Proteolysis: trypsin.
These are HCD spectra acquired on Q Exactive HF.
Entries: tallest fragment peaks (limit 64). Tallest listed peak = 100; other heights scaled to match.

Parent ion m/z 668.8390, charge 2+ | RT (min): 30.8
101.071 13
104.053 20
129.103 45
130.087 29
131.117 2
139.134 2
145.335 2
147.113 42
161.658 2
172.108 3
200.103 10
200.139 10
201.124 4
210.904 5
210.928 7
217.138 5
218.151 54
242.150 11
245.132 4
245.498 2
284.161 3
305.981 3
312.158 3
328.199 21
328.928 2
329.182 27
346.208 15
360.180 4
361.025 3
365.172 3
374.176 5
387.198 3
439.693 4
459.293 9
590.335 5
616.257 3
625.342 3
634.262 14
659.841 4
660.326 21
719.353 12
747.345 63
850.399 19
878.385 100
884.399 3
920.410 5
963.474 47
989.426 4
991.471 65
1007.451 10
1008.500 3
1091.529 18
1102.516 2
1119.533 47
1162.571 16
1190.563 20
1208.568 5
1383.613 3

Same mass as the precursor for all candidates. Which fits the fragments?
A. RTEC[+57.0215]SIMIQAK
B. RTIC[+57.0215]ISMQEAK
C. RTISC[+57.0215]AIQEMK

The answer is A. Matching the b and y ions to the spectrum gives 14 for A, 4 for B and 2 for C.

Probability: 99%
Peak labels:
m/z 101.071: imm Q
m/z 104.053: imm M
m/z 129.103: y1-H2O
m/z 130.087: y1-NH3
m/z 147.113: y1
m/z 172.108: internal QA-CO
m/z 200.103: internal QA
m/z 200.139: y2-H2O
m/z 201.124: y2-NH3
m/z 217.138: internal IM-CO
m/z 218.151: y2
m/z 242.150: internal IQ
m/z 245.132: internal IM
m/z 328.199: y3-H2O
m/z 329.182: y3-NH3
m/z 346.208: y3
m/z 365.172: b6-H2O 2+
m/z 374.176: b6 2+
m/z 387.198: b3
m/z 439.693: b7 2+
m/z 459.293: y4
m/z 590.335: y5
m/z 616.257: b5-H2O
m/z 634.262: b5
m/z 659.841: precursor-H2O 2+
m/z 660.326: precursor-NH3 2+
m/z 719.353: a6
m/z 747.345: b6
m/z 878.385: b7
m/z 963.474: a8
m/z 991.471: b8
m/z 1091.529: a9
m/z 1119.533: b9
m/z 1162.571: a10
m/z 1190.563: b10